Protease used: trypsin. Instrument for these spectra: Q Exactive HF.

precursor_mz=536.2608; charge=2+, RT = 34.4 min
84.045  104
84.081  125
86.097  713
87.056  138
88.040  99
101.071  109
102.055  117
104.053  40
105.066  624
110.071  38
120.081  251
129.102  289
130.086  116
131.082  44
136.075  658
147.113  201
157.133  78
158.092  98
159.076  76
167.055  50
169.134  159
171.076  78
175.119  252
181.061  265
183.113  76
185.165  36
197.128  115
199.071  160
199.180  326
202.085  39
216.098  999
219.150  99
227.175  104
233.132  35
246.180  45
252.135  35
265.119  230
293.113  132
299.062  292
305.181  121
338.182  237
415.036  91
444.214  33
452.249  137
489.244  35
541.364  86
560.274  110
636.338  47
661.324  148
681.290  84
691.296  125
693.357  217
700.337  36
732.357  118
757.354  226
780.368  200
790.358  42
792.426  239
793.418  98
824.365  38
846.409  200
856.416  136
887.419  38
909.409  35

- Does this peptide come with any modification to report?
  Yes. Mods: oxidation on M6.

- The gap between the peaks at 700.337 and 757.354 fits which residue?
  The residue matching the gap of 57.017 is glycine (G), residue mass 57.021.

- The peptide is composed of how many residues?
  10 residues in total.

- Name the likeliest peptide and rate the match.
  1) SQVGTM[Oxidation]FGTK (confidence 99%)

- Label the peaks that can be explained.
  immonium Q-NH3 at 84.045, immonium K-NH3 at 84.081, immonium Q at 101.071, immonium M at 104.053, immonium F at 120.081, y1-H2O at 129.102, y1-NH3 at 130.086, y1 at 147.113, b2-NH3 at 199.071, b2 at 216.098, y3 at 305.181, y4 at 452.249, y6-CH4SO at 636.338, y7-CH4SO at 693.357, y6 at 700.337, y7 at 757.354, y8-CH4SO at 792.426, y8-CH4SO isotope at 793.418, b8 at 824.365, y8 at 856.416